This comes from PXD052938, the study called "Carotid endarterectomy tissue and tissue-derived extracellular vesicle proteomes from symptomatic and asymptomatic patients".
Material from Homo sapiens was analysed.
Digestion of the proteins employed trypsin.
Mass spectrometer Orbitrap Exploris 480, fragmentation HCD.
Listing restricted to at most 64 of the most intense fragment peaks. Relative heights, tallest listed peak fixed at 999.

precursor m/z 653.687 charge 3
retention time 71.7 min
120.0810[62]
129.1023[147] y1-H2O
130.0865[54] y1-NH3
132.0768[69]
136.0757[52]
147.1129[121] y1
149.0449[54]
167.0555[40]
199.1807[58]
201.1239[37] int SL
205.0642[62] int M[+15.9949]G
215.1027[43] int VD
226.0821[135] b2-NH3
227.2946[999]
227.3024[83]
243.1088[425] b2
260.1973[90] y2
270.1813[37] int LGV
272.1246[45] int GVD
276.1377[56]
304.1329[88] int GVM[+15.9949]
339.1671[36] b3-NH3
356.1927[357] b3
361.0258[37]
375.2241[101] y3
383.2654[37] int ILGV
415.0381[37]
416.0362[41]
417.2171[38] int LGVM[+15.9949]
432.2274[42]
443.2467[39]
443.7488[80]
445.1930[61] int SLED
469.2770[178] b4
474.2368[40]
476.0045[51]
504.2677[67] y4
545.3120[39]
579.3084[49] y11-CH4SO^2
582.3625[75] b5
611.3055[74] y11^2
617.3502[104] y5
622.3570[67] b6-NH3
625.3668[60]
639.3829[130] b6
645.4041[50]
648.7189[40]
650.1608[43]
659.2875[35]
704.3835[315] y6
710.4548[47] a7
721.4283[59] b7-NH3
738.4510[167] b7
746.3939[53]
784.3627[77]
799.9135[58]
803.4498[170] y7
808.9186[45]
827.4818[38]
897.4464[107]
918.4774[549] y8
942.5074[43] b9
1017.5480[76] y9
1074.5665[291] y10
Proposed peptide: NQLILGVM[+15.9949]GVDVSLEDIK
Match probability: 99%
Chemical formula: C85H147N21O29S | Monoisotopic mass: 1958.0394 Da | Intensity explained: 64% | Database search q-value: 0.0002 | Species: Homo sapiens